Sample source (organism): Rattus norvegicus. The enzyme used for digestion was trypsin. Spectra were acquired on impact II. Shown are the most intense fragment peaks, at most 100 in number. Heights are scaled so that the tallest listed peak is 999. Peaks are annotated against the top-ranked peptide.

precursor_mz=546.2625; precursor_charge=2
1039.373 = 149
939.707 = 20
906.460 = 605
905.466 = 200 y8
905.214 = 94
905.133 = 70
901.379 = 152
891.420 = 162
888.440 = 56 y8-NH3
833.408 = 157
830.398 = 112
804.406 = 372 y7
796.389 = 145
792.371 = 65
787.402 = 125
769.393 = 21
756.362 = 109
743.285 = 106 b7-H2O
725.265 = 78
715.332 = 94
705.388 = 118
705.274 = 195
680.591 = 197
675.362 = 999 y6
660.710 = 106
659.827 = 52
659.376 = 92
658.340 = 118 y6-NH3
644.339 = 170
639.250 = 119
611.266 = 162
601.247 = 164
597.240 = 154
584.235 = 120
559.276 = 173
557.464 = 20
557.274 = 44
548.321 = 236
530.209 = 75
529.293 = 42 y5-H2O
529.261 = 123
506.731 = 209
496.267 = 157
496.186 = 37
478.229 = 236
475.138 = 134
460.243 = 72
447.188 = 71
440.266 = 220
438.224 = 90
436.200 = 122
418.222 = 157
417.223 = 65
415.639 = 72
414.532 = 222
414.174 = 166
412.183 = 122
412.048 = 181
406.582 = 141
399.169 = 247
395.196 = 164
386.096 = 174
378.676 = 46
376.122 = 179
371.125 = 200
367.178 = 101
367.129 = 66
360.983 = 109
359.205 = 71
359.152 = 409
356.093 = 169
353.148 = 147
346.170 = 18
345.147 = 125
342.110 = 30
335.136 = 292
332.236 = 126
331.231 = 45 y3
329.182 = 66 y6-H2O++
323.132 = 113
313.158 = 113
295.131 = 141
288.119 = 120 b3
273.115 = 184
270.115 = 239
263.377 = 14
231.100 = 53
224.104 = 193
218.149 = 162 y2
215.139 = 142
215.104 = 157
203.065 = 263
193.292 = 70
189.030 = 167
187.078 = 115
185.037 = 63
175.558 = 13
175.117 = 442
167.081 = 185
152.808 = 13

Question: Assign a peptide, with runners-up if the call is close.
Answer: DATEQTDLAK [confident]

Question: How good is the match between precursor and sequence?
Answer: From the calculated m/z, 546.2644, an error of -3.5 ppm follows.

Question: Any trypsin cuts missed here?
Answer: The peptide contains none.

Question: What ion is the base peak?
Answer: The signal at m/z 675.362 corresponds to y6, namely the last 6 residues (QTDLAK), charge 1+.